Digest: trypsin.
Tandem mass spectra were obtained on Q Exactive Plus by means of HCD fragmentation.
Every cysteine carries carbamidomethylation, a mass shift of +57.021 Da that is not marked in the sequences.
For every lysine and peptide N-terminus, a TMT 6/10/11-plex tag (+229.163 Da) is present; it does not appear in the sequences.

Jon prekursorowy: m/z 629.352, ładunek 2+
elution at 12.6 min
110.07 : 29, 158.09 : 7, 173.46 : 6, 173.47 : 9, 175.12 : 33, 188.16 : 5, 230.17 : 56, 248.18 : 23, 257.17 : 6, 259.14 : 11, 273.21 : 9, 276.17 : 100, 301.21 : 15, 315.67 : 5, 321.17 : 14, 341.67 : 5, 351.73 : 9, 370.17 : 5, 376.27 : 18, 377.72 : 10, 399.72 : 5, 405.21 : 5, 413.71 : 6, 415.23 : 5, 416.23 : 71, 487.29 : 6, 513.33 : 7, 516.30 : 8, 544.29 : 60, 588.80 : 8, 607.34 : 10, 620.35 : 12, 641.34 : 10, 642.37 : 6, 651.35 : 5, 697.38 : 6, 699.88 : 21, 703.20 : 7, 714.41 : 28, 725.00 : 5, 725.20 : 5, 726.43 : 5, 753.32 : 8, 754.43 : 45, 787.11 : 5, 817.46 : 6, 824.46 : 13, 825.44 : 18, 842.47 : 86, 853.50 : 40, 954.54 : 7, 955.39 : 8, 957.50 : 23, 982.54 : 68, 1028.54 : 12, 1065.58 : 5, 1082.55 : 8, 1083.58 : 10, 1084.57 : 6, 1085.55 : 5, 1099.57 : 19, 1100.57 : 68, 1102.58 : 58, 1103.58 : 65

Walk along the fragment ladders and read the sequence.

Neutral precursor mass: 1256.689 Da, from m/z 629.352 at charge 2+.

Start at 19.018 (water plus a proton) and follow the y series from the C-terminus:
y1 175.12: +156.10 = R
y2 276.17: +101.05 = T
y3 405.21: +129.04 = E
y ion 714.41: +309.20 = an open gap
y ion 842.47: +128.06 = Q
y ion 957.50: +115.03 = D
Final y -> MH+: 300.20 = A with the terminal +229.16

b series, N-terminal end first, starting from the mass of a proton (1.007):
b1 301.21: +300.20 = A with the terminal +229.16
b2 416.23: +115.02 = D
b3 544.29: +128.06 = Q
b4 641.34: +97.05 = P
b5 754.43: +113.09 = L/I
b6 853.50: +99.07 = V
b7 982.54: +129.04 = E
b8 1083.58: +101.04 = T
The last b ion falls 156.11 short of MH+ minus water, which corresponds to R

Assigned peptide ADQPLVETR, theoretical mass 1256.693 Da. Note that the steps do not separate L from I.

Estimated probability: 0.99
Peaks accounted for:
158.09,y(1)-NH3
175.12,y(1)
230.17,whole tag
259.14,y(2)-NH3
273.21,a(1)
276.17,y(2)
301.21,b(1)
405.21,y(3)
416.23,b(2)
516.30,a(3)
544.29,b(3)
620.35,p-H2O²⁺
641.34,b(4)
697.38,y(6)-NH3
714.41,y(6)
726.43,a(5)
754.43,b(5)
824.46,y(7)-H2O
842.47,y(7)
853.50,b(6)
954.54,a(7)
957.50,y(8)
982.54,b(7)
1065.58,b(8)-H2O
1083.58,b(8)